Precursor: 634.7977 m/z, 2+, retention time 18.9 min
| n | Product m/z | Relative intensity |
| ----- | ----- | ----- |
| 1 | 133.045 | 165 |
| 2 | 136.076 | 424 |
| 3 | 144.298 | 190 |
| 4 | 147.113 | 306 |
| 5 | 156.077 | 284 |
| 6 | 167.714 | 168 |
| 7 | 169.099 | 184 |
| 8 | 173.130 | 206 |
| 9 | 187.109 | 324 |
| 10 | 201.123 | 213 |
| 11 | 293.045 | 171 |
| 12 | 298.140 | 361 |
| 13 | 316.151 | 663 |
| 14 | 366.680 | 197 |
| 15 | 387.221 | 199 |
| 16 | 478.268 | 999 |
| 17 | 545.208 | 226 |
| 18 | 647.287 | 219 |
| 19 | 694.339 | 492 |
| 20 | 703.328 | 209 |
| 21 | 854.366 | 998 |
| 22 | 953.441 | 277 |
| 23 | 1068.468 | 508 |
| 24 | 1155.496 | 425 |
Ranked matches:
* LSDVC(cam)SEPAYK (99%)
Calculated monoisotopic mass: 1267.5755 Da; Precursor mass error: +4.2 ppm; Intensity explained: 74%; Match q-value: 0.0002; Measured neutral mass: 1267.581 Da
Fragment ions: 133.045 (C(cam) immonium) | 136.076 (Y immonium) | 147.113 (y1) | 169.099 (int. PA) | 173.130 (a2) | 201.123 (b2) | 298.140 (b3-H2O) | 316.151 (b3) | 478.268 (y4) | 694.339 (y6) | 854.366 (y7) | 953.441 (y8) | 1068.468 (y9) | 1155.496 (y10)

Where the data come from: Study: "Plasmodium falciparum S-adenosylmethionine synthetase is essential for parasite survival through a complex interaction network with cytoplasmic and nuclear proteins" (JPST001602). Experimental condition: organism: Plasmodium falciparum; strain: NF54; extract: streptavidin pull-down of biotinylated proteins; method: nanoLC-MS/MS Orbitrap Exploris 480 DDA positive mode. Protein cleavage by trypsin. The method of fragmentation was HCD.